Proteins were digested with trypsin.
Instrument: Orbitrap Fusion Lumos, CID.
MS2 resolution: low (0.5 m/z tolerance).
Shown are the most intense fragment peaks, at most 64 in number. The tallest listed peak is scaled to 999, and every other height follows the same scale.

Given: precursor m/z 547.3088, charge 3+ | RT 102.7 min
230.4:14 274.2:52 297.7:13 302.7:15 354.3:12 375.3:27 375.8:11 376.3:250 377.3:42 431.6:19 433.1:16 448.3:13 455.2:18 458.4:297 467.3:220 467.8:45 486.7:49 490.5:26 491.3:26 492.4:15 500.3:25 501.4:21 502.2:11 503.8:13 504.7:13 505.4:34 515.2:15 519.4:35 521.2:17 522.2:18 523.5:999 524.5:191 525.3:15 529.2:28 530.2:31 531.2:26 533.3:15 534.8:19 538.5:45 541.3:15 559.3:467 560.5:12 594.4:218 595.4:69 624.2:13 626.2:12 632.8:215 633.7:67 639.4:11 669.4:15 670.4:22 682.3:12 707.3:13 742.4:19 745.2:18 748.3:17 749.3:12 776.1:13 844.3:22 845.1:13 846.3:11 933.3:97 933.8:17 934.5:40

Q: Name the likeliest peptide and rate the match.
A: (tmt)-DDAPFSALAFK(tmt)
How sure: 0.99

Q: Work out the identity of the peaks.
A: 523.5 y2; 559.3 b9++; 458.4 b7-H2O++; 376.3 y1; 467.3 b7++; 594.4 y3; 632.8 b10++; 524.5 y2 M+1; 933.3 b7; 595.4 y3 M+1; 377.3 y1 M+1; 505.4 y2-H2O; 844.3 b6-H2O

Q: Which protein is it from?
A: Elongation factor G, mitochondrial (fus, B1X4W7), residues 303 to 313.